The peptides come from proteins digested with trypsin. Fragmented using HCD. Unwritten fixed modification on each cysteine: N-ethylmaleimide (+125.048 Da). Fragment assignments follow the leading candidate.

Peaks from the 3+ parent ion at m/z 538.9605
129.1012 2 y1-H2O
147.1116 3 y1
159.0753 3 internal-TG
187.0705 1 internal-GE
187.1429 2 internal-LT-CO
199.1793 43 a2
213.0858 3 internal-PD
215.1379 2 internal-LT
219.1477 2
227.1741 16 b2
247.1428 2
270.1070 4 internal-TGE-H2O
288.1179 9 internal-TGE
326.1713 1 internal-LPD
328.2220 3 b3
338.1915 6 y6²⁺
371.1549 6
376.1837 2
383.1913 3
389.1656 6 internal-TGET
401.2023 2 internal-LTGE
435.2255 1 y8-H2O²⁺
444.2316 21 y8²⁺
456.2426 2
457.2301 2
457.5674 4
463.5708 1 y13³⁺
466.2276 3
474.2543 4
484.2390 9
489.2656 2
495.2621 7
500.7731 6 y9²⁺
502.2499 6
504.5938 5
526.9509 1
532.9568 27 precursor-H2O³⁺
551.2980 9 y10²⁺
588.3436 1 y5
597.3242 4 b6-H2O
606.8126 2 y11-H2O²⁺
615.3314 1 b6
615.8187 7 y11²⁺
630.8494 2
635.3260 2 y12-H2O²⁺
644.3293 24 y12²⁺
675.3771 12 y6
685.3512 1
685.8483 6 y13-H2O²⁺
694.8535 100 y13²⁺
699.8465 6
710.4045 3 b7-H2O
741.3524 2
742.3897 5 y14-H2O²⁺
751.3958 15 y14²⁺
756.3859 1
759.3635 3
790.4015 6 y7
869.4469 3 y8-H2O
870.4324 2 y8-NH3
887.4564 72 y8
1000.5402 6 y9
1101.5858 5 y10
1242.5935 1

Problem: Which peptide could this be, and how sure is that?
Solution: LLTGETLPDSGRVEK
Probability: 99%